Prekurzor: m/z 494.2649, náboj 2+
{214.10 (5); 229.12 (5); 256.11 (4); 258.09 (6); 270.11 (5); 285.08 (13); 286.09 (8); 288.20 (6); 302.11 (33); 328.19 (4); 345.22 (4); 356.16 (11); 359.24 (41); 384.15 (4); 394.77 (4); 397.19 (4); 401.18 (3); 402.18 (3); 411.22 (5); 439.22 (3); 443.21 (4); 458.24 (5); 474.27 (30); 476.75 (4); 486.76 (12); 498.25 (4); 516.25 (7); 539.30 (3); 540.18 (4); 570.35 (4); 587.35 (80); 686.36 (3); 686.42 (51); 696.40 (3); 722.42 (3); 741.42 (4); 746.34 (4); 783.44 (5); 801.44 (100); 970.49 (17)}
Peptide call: WDVLDAIR (prob. 99%)
Mods: none; Chemical formula: C45H70N12O13; Error: -3.3 ppm; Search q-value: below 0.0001; Protein's organism: Caulobacter vibrioides; Residues the ladder does not order: I7-R8
Annotated peaks:
| m/z | ion |
|---|---|
| 288.20 | y2 +IR |
| 359.24 | y3 +A |
| 474.27 | y4 +D |
| 587.35 | y5 +L |
| 686.42 | y6 +V |
| 801.44 | y7 +D |
| 302.11 | b2 +WD |
| 401.18 | b3 +V |
| 229.12 | y4-NH3++ |
| 783.44 | y7-H2O |
| 443.21 | internal DVLD |

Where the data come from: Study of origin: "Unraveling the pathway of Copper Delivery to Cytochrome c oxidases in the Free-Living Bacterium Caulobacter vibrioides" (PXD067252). In terms of species, the sample is from Caulobacter vibrioides NA1000. Recorded for this sample: strain: NA1000; material: whole cells. Digestion: trypsin. Spectra were acquired on timsTOF Pro.